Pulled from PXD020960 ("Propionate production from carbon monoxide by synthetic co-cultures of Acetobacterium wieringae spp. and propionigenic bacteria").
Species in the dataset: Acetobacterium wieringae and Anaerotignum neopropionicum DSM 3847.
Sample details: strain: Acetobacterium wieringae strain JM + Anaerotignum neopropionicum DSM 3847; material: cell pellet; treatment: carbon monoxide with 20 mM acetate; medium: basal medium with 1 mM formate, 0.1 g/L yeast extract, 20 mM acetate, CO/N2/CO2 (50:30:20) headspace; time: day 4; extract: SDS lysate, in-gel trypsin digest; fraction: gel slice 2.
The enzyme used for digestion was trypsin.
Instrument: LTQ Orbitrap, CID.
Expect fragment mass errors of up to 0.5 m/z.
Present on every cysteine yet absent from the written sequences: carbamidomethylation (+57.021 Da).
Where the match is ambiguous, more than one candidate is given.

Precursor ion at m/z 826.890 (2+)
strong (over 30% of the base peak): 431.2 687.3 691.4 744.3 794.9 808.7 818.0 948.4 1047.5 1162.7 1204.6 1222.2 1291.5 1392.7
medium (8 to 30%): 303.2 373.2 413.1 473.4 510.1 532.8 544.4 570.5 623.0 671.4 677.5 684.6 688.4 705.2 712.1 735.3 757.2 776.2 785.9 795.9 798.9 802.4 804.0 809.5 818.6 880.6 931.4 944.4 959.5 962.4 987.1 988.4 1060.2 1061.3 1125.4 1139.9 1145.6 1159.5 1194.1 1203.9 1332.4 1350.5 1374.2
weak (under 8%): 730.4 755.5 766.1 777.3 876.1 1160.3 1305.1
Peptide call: LM[Oxidation]TEDVQEFIGAHF
Assignment confidence: 0.99
Elemental formula: C74H109N17O24S
Calculated monoisotopic mass: 1651.7552 Da
Protein match: Carbon monoxide dehydrogenase (cooS, A0A5D0WUD3)
Residues: 593-606
Neutral mass: 1651.765 Da
Termini: one end was not made by the enzyme
Order not shown by the fragments: L1-M2, Q7-E8, G11-A12
Peak annotations: y2 at 303.2, y4 at 431.2, y5 at 544.4, y6 at 691.4, y8 at 948.4, y9 at 1047.5, y10 at 1162.7, y11 at 1291.5, y12 at 1392.7, b6 at 705.2, b8 at 962.4, b12 at 1350.5, b13^2+ at 744.3, y4-H2O at 413.1, y7-H2O at 802.4, y8-NH3 at 931.4, b4-H2O at 473.4, b6-H2O at 687.3, b8-H2O at 944.4, b10-H2O at 1204.6, precursor-H2O^2+ at 818.0, b6-H2O isotope at 688.4